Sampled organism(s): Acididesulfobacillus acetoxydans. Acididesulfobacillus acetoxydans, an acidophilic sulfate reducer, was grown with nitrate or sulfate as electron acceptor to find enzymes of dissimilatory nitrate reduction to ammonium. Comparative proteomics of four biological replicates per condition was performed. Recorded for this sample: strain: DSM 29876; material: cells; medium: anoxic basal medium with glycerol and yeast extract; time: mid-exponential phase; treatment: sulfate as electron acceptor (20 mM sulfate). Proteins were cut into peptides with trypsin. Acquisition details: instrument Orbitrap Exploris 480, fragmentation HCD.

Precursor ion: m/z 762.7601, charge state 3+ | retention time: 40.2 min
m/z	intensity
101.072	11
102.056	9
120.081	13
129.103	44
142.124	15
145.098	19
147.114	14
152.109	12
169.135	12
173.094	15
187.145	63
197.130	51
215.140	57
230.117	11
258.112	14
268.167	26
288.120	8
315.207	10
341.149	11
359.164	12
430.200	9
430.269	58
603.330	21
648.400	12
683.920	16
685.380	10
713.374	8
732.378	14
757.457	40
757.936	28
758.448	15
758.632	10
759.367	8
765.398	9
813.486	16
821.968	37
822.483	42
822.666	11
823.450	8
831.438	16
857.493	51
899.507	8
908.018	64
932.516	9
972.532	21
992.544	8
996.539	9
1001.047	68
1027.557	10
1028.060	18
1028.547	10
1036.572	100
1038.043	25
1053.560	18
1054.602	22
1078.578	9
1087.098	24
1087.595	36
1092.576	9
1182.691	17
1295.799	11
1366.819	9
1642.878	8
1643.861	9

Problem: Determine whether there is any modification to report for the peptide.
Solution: No.

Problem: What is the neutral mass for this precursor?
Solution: 2285.258 Da = 3 × (m/z − 1.00728).

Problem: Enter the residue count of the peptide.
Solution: It contains 21 residues.

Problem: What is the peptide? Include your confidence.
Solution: LTAGETAEFALQQIRNLPSVK
Match confidence: high

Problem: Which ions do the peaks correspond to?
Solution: 147.114 is y1 | 430.269 is y4 | 813.486 is y7 | 1182.691 is y10 | 1295.799 is y11 | 648.400 is y11++ | 1366.819 is y12 | 683.920 is y12++ | 757.457 is y13++ | 821.968 is y14++ | 857.493 is y15++ | 908.018 is y16++ | 972.532 is y17++ | 1001.047 is y18++ | 1036.572 is y19++ | 1087.098 is y20++ | 215.140 is b2 | 129.103 is y1-H2O | 315.207 is y3-H2O | 899.507 is y16-NH3++ | 992.544 is y18-NH3++ | 1027.557 is y19-H2O++ | 1028.060 is y19-NH3++ | 1078.578 is y20-NH3++ | 197.130 is b2-H2O | 268.167 is b3-H2O | 187.145 is a2 | 145.098 is int TA-CO | 173.094 is int TA | 230.117 is int TAG | 258.112 is int AGE | 288.120 is int GET | 101.072 is Q immonium | 102.056 is E immonium | 120.081 is F immonium | 1087.595 is y20++ iso1

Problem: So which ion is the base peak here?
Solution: The ion observed at m/z 1036.572 is y19++. It represents the last 19 residues (AGETAEFALQQIRNLPSVK), charge 2+.

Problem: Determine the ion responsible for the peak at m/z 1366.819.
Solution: The peak at m/z 1366.819 is y12: the last 12 residues (ALQQIRNLPSVK), charge 1+.

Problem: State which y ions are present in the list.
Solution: y1, y4, y7, y10, y11, y12, y13, y14, y15, y16, y17, y18, y19 and y20.

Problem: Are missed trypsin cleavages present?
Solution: The peptide has 1, after R15.